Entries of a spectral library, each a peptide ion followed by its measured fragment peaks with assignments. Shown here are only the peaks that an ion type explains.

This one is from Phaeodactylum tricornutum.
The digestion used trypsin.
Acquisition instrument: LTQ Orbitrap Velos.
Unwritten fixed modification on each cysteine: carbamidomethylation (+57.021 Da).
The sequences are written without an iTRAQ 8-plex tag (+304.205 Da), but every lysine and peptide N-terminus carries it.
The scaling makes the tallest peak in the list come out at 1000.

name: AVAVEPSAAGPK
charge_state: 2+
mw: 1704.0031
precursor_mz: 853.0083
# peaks
(102.055, 58) imm(E)
(256.130, 53) internal PSA
(305.209, 213) cleaved tag
(348.252, 86) a1
(376.246, 1000) b1
(447.319, 137) a2
(451.315, 113) y1
(475.315, 553) b2
(546.352, 602) b3
(548.368, 275) y2
(605.389, 245) y3
(617.427, 52) a4
(645.419, 281) b4
(676.423, 109) y4
(746.470, 47) a5
(747.463, 46) y5
(774.463, 389) b5
(931.548, 241) y7
(1060.592, 65) y8
Assignment confidence: 99%

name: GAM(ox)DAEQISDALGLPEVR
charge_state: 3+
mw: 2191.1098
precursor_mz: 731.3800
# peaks
(101.071, 41) imm(Q)
(102.055, 18) imm(E)
(175.119, 38) y1
(242.150, 19) internal QI
(258.108, 30) internal EQ
(274.104, 51) internal SDA
(274.187, 46) y2
(305.210, 24) cleaved tag
(316.151, 44) internal ISD
(362.230, 17) b1
(387.188, 54) internal ISDA
(433.268, 29) b2
(444.210, 48) internal QISD
(483.249, 20) y4-NH3
(500.282, 641) y4
(580.301, 46) b3
(613.364, 149) y5
(640.851, 23) y12-NH3 2+
(670.387, 1000) y6
(695.323, 70) b4
(766.369, 177) b5
(783.472, 343) y7
(854.508, 138) y8
(895.410, 250) b6
(969.538, 186) y9
(1023.469, 589) b7
(1056.569, 456) y10
(1136.550, 149) b8
(1169.652, 93) y11
(1223.587, 20) b9
(1338.611, 21) b10
(1409.653, 38) b11
Assignment confidence: 99%

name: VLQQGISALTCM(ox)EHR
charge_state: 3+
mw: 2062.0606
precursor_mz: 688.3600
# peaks
(175.120, 232) y1
(404.277, 388) b1
(425.172, 183) y6 2+
(481.717, 278) y7 2+
(517.361, 314) b2
(560.748, 328) y9 2+
(645.421, 383) b3
(645.795, 192) y11 2+
(667.028, 1000) precursor-CH4SO 3+
(682.359, 561) precursor-H2O 3+
(748.284, 299) y5
(830.500, 849) b5
(849.336, 745) y6
(943.587, 277) b6
(944.978, 139) b14 2+
(962.410, 337) y7
(1033.448, 312) y8
(1101.651, 201) b8
(1120.484, 662) y9
(1290.611, 198) y11
Assignment confidence: 99%

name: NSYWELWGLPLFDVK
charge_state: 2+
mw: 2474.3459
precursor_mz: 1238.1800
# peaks
(159.091, 280) imm(W)
(183.149, 217) internal LP-CO
(211.144, 263) internal LP
(268.163, 71) internal GLP
(305.210, 113) cleaved tag
(316.128, 74) internal WE
(358.212, 116) internal PLF
(419.252, 730) b1
(451.315, 510) y1
(473.238, 575) internal PLFD
(478.289, 197) a2
(488.275, 193) b2-H2O
(506.285, 506) b2
(550.384, 487) y2
(641.352, 337) a3
(651.336, 243) b3-H2O
(665.404, 94) y3
(669.349, 570) b3
(812.485, 90) y4
(827.434, 240) a4
(855.422, 446) b4
(984.468, 1000) b5
(1022.614, 291) y6
(1069.555, 152) a6
(1097.550, 591) b6
(1340.650, 379) b8
(1453.736, 116) b9
Assignment confidence: 99%

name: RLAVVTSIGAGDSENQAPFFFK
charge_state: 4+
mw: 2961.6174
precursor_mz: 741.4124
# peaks
(101.070, 35) imm(Q)
(102.055, 39) imm(E)
(217.133, 128) internal PF-CO
(243.109, 66) internal NQ
(245.128, 135) internal PF
(305.210, 68) cleaved tag
(392.196, 67) internal PFF
(422.289, 47) b5 2+
(451.315, 295) y1
(472.810, 81) b6 2+
(495.289, 409) y5 2+
(507.321, 78) b7-H2O 2+
(516.329, 142) b7 2+
(530.807, 90) y6 2+
(563.864, 142) b8-H2O 2+
(564.352, 50) b8-NH3 2+
(572.868, 122) b8 2+
(586.320, 36) y7-NH3 2+
(598.385, 275) y2
(601.380, 292) b9 2+
(636.899, 213) b10 2+
(665.406, 100) b11 2+
(722.923, 353) b12 2+
(745.449, 195) y3
(757.432, 64) b13-H2O 2+
(766.439, 163) b13 2+
(821.947, 62) b14-H2O 2+
(830.960, 272) b14 2+
(843.568, 47) b5
(887.984, 148) b15 2+
(892.519, 83) y4
(952.011, 214) b16 2+
(979.020, 80) b17-NH3 2+
(987.529, 302) b17 2+
(989.572, 1000) y5
(1031.644, 41) b7
(1060.607, 114) y6
(1144.725, 50) b8
Assignment confidence: 99%